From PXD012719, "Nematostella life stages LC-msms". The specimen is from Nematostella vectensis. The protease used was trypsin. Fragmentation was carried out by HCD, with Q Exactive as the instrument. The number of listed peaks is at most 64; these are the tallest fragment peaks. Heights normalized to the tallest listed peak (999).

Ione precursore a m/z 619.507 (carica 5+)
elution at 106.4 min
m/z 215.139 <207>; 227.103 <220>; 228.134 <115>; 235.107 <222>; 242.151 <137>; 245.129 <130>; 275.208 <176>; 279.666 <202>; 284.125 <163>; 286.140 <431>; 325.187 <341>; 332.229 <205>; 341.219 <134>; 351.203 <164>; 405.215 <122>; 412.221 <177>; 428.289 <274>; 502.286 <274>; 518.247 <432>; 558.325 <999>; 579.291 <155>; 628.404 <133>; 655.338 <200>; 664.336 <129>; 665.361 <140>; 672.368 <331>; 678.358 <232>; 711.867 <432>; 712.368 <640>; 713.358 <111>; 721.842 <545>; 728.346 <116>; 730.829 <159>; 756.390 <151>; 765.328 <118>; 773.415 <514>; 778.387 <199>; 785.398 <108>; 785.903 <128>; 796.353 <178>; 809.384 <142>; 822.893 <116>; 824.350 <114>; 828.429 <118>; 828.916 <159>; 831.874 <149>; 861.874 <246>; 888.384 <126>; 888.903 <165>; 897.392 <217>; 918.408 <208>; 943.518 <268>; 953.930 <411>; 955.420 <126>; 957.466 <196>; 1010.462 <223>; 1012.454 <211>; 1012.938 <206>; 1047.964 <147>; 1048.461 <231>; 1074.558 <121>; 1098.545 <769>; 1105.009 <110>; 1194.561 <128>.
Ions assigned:
mz,ion
275.21,y2
279.67,y5^2+
284.13,PEG internal
332.23,y3
412.22,PEGK internal
558.33,y5
655.34,y6-17
672.37,y6
756.39,y7-17
773.42,y7
822.89,b15^2+
943.52,y9
953.93,b17^2+
1074.56,y10
1194.56,b11
First choice: IASNIAHDEGWLAEHMMIMGLTNPEGKK
Confidence: highly likely
Chemical formula: C134H213N37O41S3; Theoretical neutral mass: 3092.4882 Da; Intensity explained: 28%; Backbone bonds with an ion: 10 of 27; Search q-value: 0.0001; Species: Nematostella vectensis; Residues whose order the peaks leave open: I1-W11, L12-H15, G20-L21, P24-E25